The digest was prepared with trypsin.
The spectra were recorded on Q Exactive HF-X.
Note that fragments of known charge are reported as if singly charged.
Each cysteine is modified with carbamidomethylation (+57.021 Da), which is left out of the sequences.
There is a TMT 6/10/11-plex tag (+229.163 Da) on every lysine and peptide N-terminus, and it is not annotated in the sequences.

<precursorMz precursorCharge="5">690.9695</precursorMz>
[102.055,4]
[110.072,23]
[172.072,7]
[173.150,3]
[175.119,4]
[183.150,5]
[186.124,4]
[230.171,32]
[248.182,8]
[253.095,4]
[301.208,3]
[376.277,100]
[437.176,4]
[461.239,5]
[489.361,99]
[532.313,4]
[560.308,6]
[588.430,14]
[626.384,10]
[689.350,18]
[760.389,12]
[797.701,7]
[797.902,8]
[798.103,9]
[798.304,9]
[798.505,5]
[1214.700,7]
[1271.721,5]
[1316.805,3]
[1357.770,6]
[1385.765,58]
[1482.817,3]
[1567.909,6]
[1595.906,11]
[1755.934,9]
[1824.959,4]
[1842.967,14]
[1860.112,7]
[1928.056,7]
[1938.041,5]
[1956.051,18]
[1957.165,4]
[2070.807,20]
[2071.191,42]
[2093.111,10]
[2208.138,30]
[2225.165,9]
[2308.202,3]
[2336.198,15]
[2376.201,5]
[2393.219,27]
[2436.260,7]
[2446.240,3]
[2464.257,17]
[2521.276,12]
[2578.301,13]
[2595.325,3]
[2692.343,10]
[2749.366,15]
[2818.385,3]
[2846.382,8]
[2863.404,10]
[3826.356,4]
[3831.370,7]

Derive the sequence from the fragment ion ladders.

Precursor neutral mass is 3449.811 Da (m/z 690.9695, charge state 5+).

Stepping through the y ions from the C-terminus, beginning from water plus a proton (19.018):
y1 376.277: +357.259 = K(+229.16)
y2 489.361: +113.084 = L/I
y3 588.430: +99.069 = V
Difference between MH+ and the last y ion: 2862.39 = residues not identified by this step

Here is the b series, read from the N-terminus and starting from a proton (1.007):
b1 301.208: +300.201 = A with the terminal +229.16
b2 461.239: +160.031 = C(+57.02)
b3 560.308: +99.069 = V
b4 689.350: +129.042 = E
b5 760.389: +71.039 = A
b7 1214.700: +454.311 = a gap, perhaps K(+229.16) + P
b8 1271.721: +57.021 = G
b9 1385.765: +114.044 = N
b10 1482.817: +97.052 = P
b11 1595.906: +113.089 = L/I
b12 1755.934: +160.028 = C(+57.02)
b13 1842.967: +87.033 = S
b14 1956.051: +113.084 = L/I
b15 2093.111: +137.060 = H
b16 2208.138: +115.027 = D
b17 2336.198: +128.060 = Q
b18 2393.219: +57.021 = G
b19 2464.257: +71.038 = A
b20 2521.276: +57.019 = G
b21 2578.301: +57.025 = G
b22 2692.343: +114.042 = N
b23 2749.366: +57.023 = G
b24 2863.404: +114.038 = N
Last b ion to whole peptide (MH+, less water): 569.40 = residues not identified by this step

From these steps alone: ACVEA[454.311]GNPLCSLHDQGAGGNGNVLK. Mass does not tell L from I, so L stands for either.

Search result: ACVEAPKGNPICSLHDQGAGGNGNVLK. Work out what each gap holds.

PK[TMT6plex] weighs 454.311, for the gap of 454.311.
Whole peptide: calculated 3449.812 Da, measured 3449.811.

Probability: 99%
Marked peaks: 102.055 -> Imm-E; 110.072 -> Imm-H; 172.072 -> internal-GN; 230.171 -> cleaved tag; 253.095 -> internal-HD; 301.208 -> b1; 376.277 -> y1; 461.239 -> b2; 489.361 -> y2; 532.313 -> a3; 560.308 -> b3; 588.430 -> y3; 626.384 -> internal-PKGN; 689.350 -> b4; 760.389 -> b5; 1214.700 -> b7; 1271.721 -> b8; 1357.770 -> a9; 1385.765 -> b9; 1482.817 -> b10; 1567.909 -> a11; 1595.906 -> b11; 1755.934 -> b12; 1824.959 -> b13-18; 1842.967 -> b13; 1928.056 -> a14; 1938.041 -> b14-18; 1956.051 -> b14; 2093.111 -> b15; 2208.138 -> b16; 2308.202 -> a17; 2336.198 -> b17; 2376.201 -> b18-17; 2393.219 -> b18; 2436.260 -> a19; 2446.240 -> b19-18; 2464.257 -> b19; 2521.276 -> b20; 2578.301 -> b21; 2692.343 -> b22; 2749.366 -> b23; 2846.382 -> b24-17; 2863.404 -> b24